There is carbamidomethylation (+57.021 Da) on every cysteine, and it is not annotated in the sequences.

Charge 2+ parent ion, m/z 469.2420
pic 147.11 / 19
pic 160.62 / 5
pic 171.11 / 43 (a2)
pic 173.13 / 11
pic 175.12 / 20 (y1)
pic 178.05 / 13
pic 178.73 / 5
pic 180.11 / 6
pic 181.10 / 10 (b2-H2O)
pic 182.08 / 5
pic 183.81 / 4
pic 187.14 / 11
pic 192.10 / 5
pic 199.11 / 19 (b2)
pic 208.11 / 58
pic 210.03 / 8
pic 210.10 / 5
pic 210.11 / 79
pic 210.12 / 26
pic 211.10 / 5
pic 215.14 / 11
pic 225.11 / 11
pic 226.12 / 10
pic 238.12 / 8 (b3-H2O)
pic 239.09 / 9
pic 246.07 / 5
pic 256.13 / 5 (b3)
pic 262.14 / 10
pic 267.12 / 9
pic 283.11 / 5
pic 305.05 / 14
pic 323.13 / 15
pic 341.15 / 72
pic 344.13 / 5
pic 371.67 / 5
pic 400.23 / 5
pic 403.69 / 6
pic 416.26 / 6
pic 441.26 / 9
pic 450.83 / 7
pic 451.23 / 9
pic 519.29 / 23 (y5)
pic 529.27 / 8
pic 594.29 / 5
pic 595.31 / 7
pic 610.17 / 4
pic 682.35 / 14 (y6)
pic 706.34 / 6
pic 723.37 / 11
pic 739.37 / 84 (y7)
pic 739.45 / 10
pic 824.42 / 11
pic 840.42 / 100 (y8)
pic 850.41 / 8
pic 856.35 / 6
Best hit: PTGYGSSIR
Conf.: 99%
Next best: none
Mods: none; Monoisotopic mass: 936.4665 Da; Mass error: +3.1 ppm; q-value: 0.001; Measured neutral mass: 936.469 Da; Residues whose order the peaks leave open: G5-I8

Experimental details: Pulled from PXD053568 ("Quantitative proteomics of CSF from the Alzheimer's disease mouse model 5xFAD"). organism=Mus musculus. The sample: material: cerebrospinal fluid. Protein digestion was performed with trypsin. Acquired on Q Exactive HF with HCD.